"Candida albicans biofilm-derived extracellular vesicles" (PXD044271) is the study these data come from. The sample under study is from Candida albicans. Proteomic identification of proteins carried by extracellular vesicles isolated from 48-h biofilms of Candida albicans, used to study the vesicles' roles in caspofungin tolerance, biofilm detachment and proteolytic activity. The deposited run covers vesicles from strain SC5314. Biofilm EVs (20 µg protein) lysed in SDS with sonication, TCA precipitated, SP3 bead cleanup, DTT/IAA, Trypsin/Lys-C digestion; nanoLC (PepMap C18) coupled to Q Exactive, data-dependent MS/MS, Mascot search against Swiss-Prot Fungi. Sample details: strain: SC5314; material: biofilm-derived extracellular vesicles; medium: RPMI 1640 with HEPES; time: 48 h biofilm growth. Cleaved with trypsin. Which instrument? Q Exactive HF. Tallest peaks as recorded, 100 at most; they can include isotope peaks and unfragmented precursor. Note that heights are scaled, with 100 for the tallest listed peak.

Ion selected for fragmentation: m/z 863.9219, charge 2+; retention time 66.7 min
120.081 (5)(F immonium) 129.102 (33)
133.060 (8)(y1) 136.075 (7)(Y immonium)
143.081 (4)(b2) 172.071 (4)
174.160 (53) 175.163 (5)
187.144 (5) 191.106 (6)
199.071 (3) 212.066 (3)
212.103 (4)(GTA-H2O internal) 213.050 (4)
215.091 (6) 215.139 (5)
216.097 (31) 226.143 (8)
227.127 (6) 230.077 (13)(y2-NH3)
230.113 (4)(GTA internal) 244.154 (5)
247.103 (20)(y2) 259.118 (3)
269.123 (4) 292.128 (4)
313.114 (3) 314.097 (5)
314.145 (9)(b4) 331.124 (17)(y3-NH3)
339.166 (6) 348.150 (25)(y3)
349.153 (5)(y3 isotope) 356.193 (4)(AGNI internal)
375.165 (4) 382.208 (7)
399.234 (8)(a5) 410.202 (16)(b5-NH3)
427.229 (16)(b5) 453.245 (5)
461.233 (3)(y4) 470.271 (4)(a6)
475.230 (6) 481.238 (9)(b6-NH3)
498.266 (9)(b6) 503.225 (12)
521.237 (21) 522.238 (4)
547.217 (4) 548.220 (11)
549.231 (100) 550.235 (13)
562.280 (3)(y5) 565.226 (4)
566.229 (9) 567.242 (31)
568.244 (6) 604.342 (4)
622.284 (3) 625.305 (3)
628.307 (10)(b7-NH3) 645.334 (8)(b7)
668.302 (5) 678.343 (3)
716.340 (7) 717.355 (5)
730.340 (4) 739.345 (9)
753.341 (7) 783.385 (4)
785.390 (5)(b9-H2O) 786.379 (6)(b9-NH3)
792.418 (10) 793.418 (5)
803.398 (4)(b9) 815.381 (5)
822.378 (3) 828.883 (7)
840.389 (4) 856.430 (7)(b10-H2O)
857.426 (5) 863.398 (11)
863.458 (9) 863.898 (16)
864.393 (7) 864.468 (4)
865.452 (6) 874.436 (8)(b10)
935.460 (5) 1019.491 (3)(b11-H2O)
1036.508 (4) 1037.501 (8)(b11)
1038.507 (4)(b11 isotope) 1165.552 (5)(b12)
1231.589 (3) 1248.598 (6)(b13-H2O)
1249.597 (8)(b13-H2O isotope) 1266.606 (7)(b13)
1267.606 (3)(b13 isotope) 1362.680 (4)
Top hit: AAGNIAFGTAYQTITNN, 99%
Formula: C75H115N21O26
Theoretical neutral mass: 1725.8322 Da
Protein: Hyphally regulated cell wall protein 1 (HYR1, Q5AL03)
Species: Candida albicans
Neutral mass: 1725.829 Da
Order not shown by the fragments: G3-N4, G8-T9